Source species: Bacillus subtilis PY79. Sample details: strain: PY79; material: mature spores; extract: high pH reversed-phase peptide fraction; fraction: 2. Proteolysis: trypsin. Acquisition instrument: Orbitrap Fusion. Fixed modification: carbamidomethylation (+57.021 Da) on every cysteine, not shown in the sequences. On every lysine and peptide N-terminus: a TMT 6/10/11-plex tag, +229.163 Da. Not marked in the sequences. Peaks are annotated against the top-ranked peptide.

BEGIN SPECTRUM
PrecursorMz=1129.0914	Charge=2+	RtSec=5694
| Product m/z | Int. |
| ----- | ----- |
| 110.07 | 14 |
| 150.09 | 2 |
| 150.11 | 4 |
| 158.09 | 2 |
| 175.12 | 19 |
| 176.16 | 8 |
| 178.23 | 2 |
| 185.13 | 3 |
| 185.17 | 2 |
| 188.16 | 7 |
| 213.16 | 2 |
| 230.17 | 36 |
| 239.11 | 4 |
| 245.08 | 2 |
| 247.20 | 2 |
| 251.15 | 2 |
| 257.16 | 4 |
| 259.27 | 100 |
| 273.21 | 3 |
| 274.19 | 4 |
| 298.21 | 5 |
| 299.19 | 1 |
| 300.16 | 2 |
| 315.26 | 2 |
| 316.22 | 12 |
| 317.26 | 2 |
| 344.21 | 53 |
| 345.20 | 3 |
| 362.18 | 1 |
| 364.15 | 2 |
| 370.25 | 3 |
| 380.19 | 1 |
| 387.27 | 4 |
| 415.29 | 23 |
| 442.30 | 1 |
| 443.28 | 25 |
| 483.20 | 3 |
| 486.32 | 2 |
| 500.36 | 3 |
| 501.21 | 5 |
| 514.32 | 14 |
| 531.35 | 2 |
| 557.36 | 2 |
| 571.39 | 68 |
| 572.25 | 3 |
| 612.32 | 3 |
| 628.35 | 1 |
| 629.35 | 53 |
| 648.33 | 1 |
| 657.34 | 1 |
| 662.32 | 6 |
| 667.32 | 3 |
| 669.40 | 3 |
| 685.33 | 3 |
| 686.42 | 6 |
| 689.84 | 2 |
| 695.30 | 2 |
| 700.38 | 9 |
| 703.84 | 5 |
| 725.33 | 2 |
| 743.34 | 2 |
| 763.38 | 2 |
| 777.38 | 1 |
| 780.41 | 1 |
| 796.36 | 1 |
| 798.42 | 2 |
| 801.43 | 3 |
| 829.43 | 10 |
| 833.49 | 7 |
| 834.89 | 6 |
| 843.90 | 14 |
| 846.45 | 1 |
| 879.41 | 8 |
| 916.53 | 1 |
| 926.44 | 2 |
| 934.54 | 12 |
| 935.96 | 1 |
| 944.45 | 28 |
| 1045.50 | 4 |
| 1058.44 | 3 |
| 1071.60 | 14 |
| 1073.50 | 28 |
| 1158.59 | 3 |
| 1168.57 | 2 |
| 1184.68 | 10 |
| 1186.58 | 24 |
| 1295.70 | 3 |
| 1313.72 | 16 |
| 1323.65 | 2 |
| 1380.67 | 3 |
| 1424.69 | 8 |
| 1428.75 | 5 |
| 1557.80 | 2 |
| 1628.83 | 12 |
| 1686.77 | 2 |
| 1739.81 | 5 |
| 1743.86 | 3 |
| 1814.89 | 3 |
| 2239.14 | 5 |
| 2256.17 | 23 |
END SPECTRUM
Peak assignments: {"110.07": "Imm-H", "158.09": "y1-NH3", "175.12": "y1", "185.13": "internal-AL", "185.17": "internal-LV-CO", "213.16": "internal-LV", "230.17": "intact tag", "239.11": "internal-HT", "245.08": "internal-ED", "251.15": "internal-LH", "257.16": "y2-NH3", "274.19": "y2", "298.21": "internal-ALL", "300.16": "internal-DAL", "316.22": "a1", "344.21": "b1", "362.18": "internal-ELH-H2O", "364.15": "internal-TFD", "370.25": "y3-NH3", "380.19": "internal-ELH", "387.27": "y3", "415.29": "a2", "443.28": "b2", "486.32": "a3", "500.36": "y4", "501.21": "internal-HTFD", "514.32": "b3", "571.39": "y5", "612.32": "b4-NH3", "629.35": "b4", "662.32": "b10++", "669.40": "y6-NH3", "686.42": "y6", "700.38": "b5", "703.84": "b11-H2O++", "777.38": "b12-H2O++", "801.43": "a6", "829.43": "b6", "833.49": "y7", "834.89": "b13-H2O++", "843.90": "b13++", "879.41": "b14++", "916.53": "y8-H2O", "926.44": "b7-H2O", "934.54": "y8", "935.96": "b15++", "944.45": "b7", "1045.50": "a8", "1071.60": "y9", "1073.50": "b8", "1158.59": "a9", "1168.57": "b9-H2O", "1184.68": "y10", "1186.58": "b9", "1313.72": "y11", "1323.65": "b10", "1424.69": "b11", "1428.75": "y12", "1557.80": "y13", "1628.83": "y14", "1739.81": "b14-H2O", "1743.86": "y15", "1814.89": "y16"}
ID: NVADAEDELHTFDALLVR [99%]
Mods: only the fixed ones | Molecular formula: C96[13C]4H158N25[15N]O33 | Monoisotopic mass: 2256.1589 Da | Precursor mass error: +4.1 ppm | Matched intensity: 75% | Cleavages seen: 17 of 17 | From protein: D-3-phosphoglycerate dehydrogenase (serA, P35136) | Taxon: Bacillus subtilis | Measured neutral mass: 2256.168 Da